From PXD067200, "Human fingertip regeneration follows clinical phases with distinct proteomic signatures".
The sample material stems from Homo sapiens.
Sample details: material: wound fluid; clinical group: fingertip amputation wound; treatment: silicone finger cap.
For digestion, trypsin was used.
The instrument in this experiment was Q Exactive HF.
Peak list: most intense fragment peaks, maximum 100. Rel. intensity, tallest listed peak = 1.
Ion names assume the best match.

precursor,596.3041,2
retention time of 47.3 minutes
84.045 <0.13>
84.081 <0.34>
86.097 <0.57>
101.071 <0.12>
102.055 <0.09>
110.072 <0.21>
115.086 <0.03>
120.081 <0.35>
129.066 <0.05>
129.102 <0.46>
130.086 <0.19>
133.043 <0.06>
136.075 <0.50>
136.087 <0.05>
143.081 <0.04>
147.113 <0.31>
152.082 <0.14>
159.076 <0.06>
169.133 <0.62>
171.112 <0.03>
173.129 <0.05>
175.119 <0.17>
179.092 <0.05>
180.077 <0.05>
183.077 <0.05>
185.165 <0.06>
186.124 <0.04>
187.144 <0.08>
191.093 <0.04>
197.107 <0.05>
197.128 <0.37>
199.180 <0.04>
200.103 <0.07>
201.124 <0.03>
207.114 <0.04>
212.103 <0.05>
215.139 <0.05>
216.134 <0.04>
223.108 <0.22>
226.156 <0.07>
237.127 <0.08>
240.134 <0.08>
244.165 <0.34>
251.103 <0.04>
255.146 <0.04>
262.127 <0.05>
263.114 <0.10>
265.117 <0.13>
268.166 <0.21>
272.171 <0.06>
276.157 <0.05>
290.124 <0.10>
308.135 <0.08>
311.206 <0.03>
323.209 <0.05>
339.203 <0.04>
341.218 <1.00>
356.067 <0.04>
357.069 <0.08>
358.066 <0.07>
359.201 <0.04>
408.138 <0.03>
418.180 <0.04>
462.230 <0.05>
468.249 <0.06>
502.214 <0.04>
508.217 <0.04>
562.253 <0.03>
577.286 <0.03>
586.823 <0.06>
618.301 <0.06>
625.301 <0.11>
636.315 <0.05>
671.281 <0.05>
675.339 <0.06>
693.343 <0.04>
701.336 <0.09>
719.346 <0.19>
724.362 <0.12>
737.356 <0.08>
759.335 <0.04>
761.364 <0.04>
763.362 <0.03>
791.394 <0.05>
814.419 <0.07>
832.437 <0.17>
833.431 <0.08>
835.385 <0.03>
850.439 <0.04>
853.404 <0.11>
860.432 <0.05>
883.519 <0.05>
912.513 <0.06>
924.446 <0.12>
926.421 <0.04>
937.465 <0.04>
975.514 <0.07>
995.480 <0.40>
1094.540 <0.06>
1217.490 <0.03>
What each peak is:
175.119	y1
462.230	y4
625.301	y5
724.362	y6
853.404	y7
924.446	y8
995.480	y9
1094.540	y10
197.128	b2
268.166	b3
339.203	b4
468.249	b5
835.385	y7-18
169.133	a2
311.206	a4
84.045	imm. E-18
102.055	imm. E
136.075	imm. Y
Top candidate: PVAAEVYGTER
Est. probability: 0.99
Alternative assignments: -
Formula: C52H82N14O18
Theoretical neutral mass: 1190.5932 Da
Precursor mass error: +0.4 ppm
Intensity explained: 28%
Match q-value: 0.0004
Measured neutral mass: 1190.594 Da